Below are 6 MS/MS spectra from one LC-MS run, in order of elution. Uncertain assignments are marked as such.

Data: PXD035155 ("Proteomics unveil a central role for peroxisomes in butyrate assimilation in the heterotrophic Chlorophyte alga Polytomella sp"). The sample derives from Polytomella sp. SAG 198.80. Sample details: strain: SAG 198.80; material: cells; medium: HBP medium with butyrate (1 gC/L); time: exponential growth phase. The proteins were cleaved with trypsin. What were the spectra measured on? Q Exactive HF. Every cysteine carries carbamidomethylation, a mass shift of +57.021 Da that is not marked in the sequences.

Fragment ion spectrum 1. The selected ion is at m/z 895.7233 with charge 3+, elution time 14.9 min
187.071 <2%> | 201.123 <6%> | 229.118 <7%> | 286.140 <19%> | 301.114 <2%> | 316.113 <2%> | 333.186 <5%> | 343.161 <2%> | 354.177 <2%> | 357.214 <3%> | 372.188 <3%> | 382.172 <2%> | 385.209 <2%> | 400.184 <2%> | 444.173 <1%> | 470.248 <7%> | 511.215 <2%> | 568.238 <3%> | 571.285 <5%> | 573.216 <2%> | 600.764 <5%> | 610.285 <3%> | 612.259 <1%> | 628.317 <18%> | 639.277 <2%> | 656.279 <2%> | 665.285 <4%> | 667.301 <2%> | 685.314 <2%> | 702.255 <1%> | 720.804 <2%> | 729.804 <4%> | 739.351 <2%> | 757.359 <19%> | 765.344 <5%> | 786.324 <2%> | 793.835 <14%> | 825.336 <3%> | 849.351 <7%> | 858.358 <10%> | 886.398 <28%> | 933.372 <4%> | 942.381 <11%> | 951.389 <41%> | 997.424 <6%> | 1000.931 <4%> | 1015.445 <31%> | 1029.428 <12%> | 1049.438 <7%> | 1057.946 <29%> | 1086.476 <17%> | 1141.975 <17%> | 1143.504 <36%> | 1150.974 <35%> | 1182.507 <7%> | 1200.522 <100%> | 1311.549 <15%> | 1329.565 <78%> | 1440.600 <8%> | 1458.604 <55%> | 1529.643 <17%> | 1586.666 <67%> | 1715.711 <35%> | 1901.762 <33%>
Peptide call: no reliable match
Neutral mass: 2684.148 Da

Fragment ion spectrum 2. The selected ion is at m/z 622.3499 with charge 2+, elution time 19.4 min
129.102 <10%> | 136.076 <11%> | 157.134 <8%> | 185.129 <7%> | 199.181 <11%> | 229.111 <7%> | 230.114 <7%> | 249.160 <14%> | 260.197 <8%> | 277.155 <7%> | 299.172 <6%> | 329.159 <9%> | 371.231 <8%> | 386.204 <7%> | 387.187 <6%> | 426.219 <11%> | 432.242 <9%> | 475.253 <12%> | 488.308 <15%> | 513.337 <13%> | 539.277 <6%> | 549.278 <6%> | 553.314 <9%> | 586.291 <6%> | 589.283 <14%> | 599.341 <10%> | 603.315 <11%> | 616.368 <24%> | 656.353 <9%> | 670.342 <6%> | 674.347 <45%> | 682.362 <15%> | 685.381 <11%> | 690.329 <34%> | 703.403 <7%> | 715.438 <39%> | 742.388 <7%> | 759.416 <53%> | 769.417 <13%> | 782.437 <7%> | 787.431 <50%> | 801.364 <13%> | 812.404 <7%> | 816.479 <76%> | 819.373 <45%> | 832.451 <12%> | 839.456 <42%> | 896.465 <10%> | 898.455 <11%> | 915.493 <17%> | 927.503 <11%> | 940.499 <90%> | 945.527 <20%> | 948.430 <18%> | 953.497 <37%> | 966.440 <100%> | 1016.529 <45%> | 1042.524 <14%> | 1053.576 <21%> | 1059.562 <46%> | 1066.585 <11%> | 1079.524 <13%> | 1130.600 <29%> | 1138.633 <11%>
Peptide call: none found
Neutral mass: 1242.685 Da

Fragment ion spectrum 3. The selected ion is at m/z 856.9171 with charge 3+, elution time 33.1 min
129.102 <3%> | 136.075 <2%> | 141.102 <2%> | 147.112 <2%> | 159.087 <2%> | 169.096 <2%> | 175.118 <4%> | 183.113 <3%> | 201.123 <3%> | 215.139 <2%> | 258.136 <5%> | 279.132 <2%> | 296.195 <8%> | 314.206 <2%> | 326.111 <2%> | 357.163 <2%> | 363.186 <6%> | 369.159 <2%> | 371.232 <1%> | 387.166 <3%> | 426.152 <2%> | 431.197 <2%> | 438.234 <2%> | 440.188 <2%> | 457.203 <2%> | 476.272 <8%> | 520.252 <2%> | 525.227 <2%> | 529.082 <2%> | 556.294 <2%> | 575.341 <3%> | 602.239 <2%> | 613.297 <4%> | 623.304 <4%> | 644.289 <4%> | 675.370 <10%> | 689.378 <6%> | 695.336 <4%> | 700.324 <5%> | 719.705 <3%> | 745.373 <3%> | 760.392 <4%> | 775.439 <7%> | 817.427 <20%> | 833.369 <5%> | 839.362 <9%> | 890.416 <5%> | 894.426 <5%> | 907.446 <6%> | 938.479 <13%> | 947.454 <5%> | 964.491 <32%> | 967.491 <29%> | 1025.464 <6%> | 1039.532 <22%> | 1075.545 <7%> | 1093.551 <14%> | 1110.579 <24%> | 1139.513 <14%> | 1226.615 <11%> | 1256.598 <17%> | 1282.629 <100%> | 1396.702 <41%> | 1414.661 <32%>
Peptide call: no confident match
Neutral mass: 2567.729 Da
Seems to contain ions of: APMGTYEFGANVISEK, charge 2, m/z 857.41; its peaks: 147.112 y1 | 169.096 b2 | 363.186 y3 | 476.272 y4 | 575.341 y5 | 689.378 y6 | 1093.551 y10

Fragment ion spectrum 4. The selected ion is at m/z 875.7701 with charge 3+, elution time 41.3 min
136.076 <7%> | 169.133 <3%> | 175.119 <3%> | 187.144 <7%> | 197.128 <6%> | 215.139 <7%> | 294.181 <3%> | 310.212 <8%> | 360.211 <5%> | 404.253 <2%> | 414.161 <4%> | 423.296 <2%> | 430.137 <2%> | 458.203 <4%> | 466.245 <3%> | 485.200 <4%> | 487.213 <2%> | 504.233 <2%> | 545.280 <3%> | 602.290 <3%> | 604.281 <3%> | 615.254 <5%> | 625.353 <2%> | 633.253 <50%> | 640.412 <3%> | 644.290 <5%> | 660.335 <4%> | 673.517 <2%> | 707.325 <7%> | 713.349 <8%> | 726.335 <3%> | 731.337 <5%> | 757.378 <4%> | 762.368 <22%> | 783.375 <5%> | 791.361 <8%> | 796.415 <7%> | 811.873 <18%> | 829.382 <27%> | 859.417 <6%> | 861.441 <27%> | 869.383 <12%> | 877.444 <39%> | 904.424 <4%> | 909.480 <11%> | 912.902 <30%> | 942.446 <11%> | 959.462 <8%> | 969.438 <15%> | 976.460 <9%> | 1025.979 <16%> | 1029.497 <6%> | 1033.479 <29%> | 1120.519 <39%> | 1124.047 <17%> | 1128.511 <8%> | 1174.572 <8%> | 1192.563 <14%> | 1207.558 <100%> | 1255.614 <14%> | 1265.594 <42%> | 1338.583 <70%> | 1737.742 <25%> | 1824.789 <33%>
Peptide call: no reliable match
Neutral mass: 2624.288 Da

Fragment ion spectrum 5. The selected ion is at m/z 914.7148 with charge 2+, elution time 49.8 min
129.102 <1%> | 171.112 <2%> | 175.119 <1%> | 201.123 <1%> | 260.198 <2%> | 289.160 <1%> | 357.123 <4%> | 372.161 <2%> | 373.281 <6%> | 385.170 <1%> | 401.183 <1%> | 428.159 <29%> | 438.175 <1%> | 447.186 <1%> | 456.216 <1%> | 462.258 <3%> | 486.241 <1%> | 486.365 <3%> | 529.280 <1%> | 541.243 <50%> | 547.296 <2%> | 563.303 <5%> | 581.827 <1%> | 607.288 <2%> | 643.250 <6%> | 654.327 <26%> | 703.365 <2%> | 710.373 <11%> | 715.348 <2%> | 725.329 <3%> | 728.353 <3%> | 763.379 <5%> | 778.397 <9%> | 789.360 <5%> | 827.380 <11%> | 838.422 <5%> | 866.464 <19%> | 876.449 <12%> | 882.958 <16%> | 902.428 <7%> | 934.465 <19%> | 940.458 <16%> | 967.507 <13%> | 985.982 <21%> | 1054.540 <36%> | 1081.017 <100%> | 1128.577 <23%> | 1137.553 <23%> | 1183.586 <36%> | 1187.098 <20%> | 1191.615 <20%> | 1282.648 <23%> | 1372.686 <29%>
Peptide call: none found
Neutral mass: 1827.415 Da

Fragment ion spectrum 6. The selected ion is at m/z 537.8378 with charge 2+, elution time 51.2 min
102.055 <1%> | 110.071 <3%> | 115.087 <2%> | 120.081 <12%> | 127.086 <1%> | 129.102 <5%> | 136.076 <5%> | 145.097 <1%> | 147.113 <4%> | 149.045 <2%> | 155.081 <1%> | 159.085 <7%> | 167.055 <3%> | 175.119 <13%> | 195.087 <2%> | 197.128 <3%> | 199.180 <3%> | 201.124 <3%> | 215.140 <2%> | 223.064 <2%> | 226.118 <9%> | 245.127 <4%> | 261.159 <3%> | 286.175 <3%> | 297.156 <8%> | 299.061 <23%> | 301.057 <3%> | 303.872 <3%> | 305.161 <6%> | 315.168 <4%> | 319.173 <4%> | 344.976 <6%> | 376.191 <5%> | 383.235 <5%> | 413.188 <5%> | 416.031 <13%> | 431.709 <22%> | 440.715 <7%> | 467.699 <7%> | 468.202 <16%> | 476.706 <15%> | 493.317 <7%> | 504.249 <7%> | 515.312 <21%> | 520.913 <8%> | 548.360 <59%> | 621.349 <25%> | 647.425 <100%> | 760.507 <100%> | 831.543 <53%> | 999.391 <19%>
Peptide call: AATALVLLFR - 95%
Formula: C51H87N13O12
Calculated mass: 1073.6597 Da
Precursor mass error: +1.2 ppm
Share of listed intensity explained: 58%
Backbone bonds with an ion: 5 of 9
Neutral mass: 1073.661 Da
Fragment matches: 115.087 a2 | 120.081 imm F | 175.119 y1 | 226.118 b3-H2O | 261.159 int. LF | 286.175 int. TAL | 297.156 b4-H2O | 305.161 y2-NH3 | 315.168 b4 | 493.317 y9-H2O^2 | 548.360 y4 | 647.425 y5 | 760.507 y6 | 831.543 y7